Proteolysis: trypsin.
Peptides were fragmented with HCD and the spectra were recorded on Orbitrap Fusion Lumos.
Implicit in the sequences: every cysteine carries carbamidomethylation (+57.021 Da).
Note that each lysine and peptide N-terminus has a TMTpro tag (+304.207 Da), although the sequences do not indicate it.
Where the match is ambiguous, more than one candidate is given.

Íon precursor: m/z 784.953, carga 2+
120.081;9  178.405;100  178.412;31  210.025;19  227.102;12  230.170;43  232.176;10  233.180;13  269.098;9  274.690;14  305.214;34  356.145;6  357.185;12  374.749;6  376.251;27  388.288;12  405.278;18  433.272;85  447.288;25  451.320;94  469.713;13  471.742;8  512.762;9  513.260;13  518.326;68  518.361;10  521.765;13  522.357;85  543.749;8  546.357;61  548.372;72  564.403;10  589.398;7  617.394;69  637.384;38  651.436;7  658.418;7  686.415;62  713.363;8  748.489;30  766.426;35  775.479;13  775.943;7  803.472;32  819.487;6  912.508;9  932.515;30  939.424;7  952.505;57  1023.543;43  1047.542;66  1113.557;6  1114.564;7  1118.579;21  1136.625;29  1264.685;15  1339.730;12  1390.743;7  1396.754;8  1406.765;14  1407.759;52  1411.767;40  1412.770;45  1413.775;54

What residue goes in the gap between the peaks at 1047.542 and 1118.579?
The interval measures 71.037 and matches alanine (A), residue mass 71.037.

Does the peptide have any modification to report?
Modifications to report: none.

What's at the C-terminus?
Lysine (K).

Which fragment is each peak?
451.32: y1, 522.36: y2, 637.38: y3, 766.43: y4, 952.51: y5, 1023.54: y6, 1136.63: y7, 433.27: b1, 546.36: b2, 617.39: b3, 803.47: b4, 932.52: b5, 1047.54: b6, 1118.58: b7, 405.28: a1, 518.36: a2, 589.40: a3, 775.48: a4, 775.94: precursor-H2O^2, 305.21: intact tag

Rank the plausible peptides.
QLAWEDAK
Confidence: 0.99
Lower-ranked matches: none

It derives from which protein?
La-related protein 1B (LARP1B, Q659C4), residues 759 to 766.

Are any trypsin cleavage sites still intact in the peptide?
No site was missed.

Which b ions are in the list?
b1, b2, b3, b4, b5, b6 and b7.